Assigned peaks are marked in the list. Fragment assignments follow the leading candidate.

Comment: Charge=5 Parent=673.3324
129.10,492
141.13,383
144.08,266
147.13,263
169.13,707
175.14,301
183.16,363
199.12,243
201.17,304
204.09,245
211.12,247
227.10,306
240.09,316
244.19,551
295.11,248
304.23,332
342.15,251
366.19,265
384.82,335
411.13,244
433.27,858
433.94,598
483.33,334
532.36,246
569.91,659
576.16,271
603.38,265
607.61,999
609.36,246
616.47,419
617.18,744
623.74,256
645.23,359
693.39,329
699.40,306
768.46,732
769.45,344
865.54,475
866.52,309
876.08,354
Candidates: no reliable match

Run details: Biological source: Mus musculus. Mass spectrometer: Orbitrap Fusion Lumos. MS2 resolution: low (0.5 m/z tolerance).